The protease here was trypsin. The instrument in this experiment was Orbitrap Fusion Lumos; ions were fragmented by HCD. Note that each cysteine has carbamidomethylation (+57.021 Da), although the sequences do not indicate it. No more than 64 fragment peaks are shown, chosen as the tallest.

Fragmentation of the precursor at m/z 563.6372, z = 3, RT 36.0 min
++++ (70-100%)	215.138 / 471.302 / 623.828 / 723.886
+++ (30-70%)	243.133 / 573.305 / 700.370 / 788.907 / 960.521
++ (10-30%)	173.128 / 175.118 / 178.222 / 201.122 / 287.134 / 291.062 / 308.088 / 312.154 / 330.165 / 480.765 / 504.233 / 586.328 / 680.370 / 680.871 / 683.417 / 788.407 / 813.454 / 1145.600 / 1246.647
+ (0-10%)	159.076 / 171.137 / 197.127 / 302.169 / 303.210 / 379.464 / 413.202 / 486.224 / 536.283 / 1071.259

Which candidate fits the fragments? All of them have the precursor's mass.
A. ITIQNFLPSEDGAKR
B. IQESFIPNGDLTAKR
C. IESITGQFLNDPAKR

C, IESITGQFLNDPAKR.

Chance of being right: 99%
Ions assigned:
159.076 internal-TG
173.128 internal-SI-CO
175.118 y1
201.122 internal-SI
215.138 a2
243.133 b2
287.134 internal-TGQ
302.169 a3
303.210 y2
312.154 b3-H2O
330.165 b3
471.302 y4
480.765 y8^2
536.283 y9-NH3^2
573.305 y10^2
586.328 y5
623.828 y11^2
680.370 y12^2
680.871 y12^2 iso1
700.370 y6
723.886 y13^2
788.407 y14^2
788.907 y14^2 iso1
813.454 y7
960.521 y8
1145.600 y10
1246.647 y11